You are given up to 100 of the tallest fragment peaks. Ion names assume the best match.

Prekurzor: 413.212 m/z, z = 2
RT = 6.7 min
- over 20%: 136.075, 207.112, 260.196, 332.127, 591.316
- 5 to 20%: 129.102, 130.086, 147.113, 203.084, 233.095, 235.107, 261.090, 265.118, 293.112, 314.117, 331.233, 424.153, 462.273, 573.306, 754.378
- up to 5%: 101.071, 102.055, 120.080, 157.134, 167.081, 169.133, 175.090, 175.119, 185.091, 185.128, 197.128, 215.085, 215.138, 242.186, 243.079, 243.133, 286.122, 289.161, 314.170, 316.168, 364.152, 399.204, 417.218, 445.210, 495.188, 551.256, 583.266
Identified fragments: 147.113 -> y1 +K; 260.196 -> y2 +L; 331.233 -> y3 +A; 462.273 -> y4 +M; 591.316 -> y5 +E; 754.378 -> y6 +Y; 235.107 -> b2 +AY; 364.152 -> b3 +E; 495.188 -> b4 +M; 129.102 -> y1-H2O; 130.086 -> y1-NH3; 242.186 -> y2-H2O; 573.306 -> y5-H2O; 207.112 -> a2; 157.134 -> internal AL-CO; 175.090 -> internal MA-CO; 185.128 -> internal AL; 203.084 -> internal MA; 233.095 -> internal EM-CO; 243.079 -> internal EM-H2O; 261.090 -> internal EM; 265.118 -> internal YE-CO; 293.112 -> internal YE; 314.117 -> internal EMA-H2O; 316.168 -> internal MAL; 332.127 -> internal EMA; 424.153 -> internal YEM; 445.210 -> internal EMAL; 102.055 -> E immonium; 136.075 -> Y immonium
Likeliest peptide: AYEMALK
P(correct): 0.99
Chemical formula: C37H60N8O11S; Monoisotopic mass: 824.4102 Da; Explained intensity: 94%; Cleavages seen: 6 of 6

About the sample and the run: Cell lysates digested, peptides fractionated into many fractions (possibly stable isotope labelled), analysed by LC-MS/MS on an Orbitrap Fusion Lumos; reanalysed with MaxQuant. Experimental condition: material: cells. Enzyme used for proteolysis: trypsin. Source instrument: Orbitrap Fusion Lumos.